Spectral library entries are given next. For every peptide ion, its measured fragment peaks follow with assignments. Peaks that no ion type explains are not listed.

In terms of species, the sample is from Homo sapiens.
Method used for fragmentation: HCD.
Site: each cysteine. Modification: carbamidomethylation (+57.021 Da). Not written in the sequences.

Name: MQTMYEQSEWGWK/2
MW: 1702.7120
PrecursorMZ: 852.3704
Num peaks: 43
129.1034 8 y1-H2O
130.0875 8 y1-NH3
136.0769 21 immonium Y
147.1140 18 y1
159.0930 13 immonium W
205.1022 8 int(TM-CO)
212.1048 10 int(QT-H2O)
215.0865 4 int(TM-H2O)
230.1155 10 int(QT)
232.1136 6 a2
233.0970 10 int(TM)
243.0819 36 b2-NH3
260.1084 100 b2
267.1181 5 int(MY-CO)
293.1151 10 int(YE)
295.1136 4 int(MY)
333.1948 15 y2
343.1462 41 b3-H2O
344.1274 14 b3-NH3
361.1569 75 b3
378.1532 4 int(TMY-H2O)
390.2166 42 y3
396.1624 6 int(TMY)
403.1632 4 int(SEW)
421.1753 6 int(YEQ)
474.1881 11 b4-H2O
492.1977 5 b4
576.2977 56 y4
637.2520 7 b5-H2O
705.3425 16 y5
713.8205 4 y11-H2O++
777.8430 11 y12-H2O++
792.3734 44 y6
843.3652 4 precursor-H2O++
903.4083 19 y7-NH3
920.4337 34 y7
1031.4697 11 y8-H2O
1049.4766 62 y8
1212.5432 86 y9
1343.5836 44 y10
1426.6274 6 y11-H2O
1444.6327 81 y11
1555.6624 6 y12-NH3
Match probability: 99%

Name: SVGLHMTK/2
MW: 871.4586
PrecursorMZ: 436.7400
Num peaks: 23
110.0716 4 immonium H
129.1025 7 y1-H2O
130.0864 4 y1-NH3
147.1129 6 y1
159.1130 100 a2
187.1079 21 b2
244.1291 7 b3
248.1601 4 y2
269.1068 4 int(HM)
308.1719 12 int(GLH)
343.6874 4 y6++
361.1897 1 y3-H2O
370.1559 1 int(HMT)
379.2012 6 y3
393.2248 2 y7++
439.2126 7 int(GLHM)
494.2714 2 b5
498.2475 2 y4-H2O
516.2604 12 y4
625.3128 1 b6
668.3544 4 y6-H2O
686.3660 70 y6
726.3600 1 b7
Match probability: 90%

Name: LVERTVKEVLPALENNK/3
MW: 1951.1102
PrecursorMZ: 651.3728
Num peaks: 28
129.1024 18 y1-H2O
141.1030 3 int(PA-CO)
147.1129 3 y1
169.0973 3 int(PA)
173.1283 16 int(TV-CO)
201.1231 15 int(TV)
243.1348 9 int(LE)
261.1579 4 y2
375.1990 5 y3
393.2107 51 y7++
469.2710 4 b8-H2O++
470.2995 13 int(KEVL)
504.2437 8 y4
518.8050 4 b9-H2O++
617.3206 16 y5
645.7071 3 precursor-NH3+++
680.3980 11 b6-H2O
681.3934 13 b6-NH3
688.3594 16 y6
698.4165 3 b6
768.3862 4 y7-NH3
785.4150 100 y7
808.4946 4 b7-H2O
898.5067 13 y8
938.5247 14 b8-NH3
955.5436 3 b8
1037.5900 14 b9-NH3
1126.6017 3 y10
Match probability: 90%